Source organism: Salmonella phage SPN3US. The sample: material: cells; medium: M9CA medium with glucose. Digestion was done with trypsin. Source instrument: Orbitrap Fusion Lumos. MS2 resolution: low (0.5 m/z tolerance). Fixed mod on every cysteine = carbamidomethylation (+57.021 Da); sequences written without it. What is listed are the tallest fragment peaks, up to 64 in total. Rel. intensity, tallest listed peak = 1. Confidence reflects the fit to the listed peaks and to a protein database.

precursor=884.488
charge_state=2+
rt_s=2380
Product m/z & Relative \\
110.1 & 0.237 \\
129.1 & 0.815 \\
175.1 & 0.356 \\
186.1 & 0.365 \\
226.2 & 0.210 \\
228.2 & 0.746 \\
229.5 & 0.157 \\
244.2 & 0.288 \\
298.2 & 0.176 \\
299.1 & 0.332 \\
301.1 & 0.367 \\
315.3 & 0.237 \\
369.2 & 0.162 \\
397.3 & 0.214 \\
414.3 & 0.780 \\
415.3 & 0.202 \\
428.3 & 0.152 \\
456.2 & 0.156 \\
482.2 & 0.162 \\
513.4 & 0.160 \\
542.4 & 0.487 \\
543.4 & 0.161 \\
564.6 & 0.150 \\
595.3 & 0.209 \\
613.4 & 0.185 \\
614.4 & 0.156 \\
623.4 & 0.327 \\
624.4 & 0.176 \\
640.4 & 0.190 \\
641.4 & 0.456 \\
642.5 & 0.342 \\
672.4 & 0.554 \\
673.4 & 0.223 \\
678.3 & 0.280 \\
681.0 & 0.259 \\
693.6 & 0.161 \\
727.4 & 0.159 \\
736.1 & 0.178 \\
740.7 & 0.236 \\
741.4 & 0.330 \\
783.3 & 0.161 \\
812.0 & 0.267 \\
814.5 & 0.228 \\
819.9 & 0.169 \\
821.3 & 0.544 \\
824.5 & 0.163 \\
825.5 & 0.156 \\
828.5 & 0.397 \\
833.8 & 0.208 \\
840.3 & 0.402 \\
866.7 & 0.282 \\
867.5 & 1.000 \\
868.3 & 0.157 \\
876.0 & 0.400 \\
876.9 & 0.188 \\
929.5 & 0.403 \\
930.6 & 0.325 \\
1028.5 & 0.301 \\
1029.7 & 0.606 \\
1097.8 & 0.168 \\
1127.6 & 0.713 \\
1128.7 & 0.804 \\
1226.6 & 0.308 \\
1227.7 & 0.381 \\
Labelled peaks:
672.4  y7
828.5  y8
929.5  y9
1028.5  y10
1127.6  y11
564.6  y11++
1226.6  y12
228.2  b2
299.1  b3
414.3  b4
542.4  b5
641.4  b6
129.1  y1-H2O
186.1  y2-H2O
315.3  y3-NH3
397.3  b4-NH3
623.4  b6-H2O
613.4  a6
415.3  b4 M+1
543.4  b5 M+1
673.4  y7 M+1
Ranking: {"INADKVVVTRPGGEQGK": "99%"}
Explained intensity: 41%
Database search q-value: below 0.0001
Neutral mass: 1766.961 Da
Order not shown by the fragments: I1-N2, P11-K17